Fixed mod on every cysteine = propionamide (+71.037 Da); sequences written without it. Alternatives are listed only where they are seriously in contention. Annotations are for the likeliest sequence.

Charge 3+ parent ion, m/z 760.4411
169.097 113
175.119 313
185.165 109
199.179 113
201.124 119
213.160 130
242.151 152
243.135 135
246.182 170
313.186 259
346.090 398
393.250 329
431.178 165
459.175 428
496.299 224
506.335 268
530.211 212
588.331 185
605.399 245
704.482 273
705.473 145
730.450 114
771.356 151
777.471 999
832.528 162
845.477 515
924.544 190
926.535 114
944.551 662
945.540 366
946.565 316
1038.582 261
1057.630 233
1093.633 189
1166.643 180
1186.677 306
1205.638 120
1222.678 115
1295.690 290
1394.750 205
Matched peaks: y2 +VK at 246.18, y3 +F at 393.25, y4 +I at 506.34, y5 +V at 605.40, y6 +V at 704.48, y7 +Q at 832.53, y8 +N at 946.57, y9 +F at 1093.63, y10 +E at 1222.68, b6 at 730.45, b7 +D at 845.48, b8 +V at 944.55, b9 +L at 1057.63, b10 +E at 1186.68, y10-NH3 at 1205.64, b8-H2O at 926.54, int VL-CO at 185.17, int VL at 213.16, int LE at 243.14
Best candidate: KLFDLLDVLEFNQVVIFVK
Est. probability: 99%
Modified residues: none | Molecular formula: C111H175N23O28 | Theoretical neutral mass: 2278.2977 Da | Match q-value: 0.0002 | Protein: Spliceosome RNA helicase DDX39B (DDX39B, Q13838) | Location: 277-295 | Organism: Homo sapiens | Observed mass: 2278.301 Da | Order taken from the database: K1-L6, V18-K19

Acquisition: Organism of origin: Homo sapiens. enzyme=trypsin. The fragmentation method was HCD, and the measurements were made on Q Exactive HF.